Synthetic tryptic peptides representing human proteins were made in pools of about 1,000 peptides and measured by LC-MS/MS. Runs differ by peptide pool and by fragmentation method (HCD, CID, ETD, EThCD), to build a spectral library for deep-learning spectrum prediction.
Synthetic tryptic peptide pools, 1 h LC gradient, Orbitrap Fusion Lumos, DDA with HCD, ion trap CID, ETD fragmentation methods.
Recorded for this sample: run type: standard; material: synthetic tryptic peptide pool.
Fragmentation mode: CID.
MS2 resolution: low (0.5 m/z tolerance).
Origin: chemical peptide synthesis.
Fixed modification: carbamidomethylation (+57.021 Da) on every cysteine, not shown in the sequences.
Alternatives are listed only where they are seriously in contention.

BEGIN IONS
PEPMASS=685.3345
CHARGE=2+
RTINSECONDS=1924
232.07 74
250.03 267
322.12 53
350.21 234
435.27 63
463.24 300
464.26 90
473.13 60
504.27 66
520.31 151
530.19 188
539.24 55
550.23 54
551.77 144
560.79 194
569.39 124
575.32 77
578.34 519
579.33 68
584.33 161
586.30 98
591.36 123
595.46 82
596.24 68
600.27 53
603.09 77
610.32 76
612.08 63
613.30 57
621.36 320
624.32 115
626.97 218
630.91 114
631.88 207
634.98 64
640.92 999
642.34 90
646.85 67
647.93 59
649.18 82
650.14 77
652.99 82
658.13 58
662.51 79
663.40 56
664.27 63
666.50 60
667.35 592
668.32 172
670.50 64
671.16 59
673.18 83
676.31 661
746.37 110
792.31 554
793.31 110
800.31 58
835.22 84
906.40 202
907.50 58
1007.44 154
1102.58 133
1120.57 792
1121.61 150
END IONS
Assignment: VVHELPACTLCA
ID confidence: 99%
Next best: none
Formula: C58H96N16O18S2; Backbone bonds with an ion: 7 of 11; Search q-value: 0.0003; Measured neutral mass: 1368.654 Da; Residues the ladder does not order: H3-L5, P6-A7
Annotation:
y2-18 232.07
y2 250.03
b9^2 504.27
a5 550.23
b10^2 560.79
b5 578.34
b5 iso1 579.33
y10^2 586.30
y5 624.32
y11-18^2 626.97
b11^2 640.92
precursor-18^2 676.31
b7 746.37
y7 792.31
y7 iso1 793.31
b8 906.40
b8 iso1 907.50
b9 1007.44
b10-18 1102.58
b10 1120.57
b10 iso1 1121.61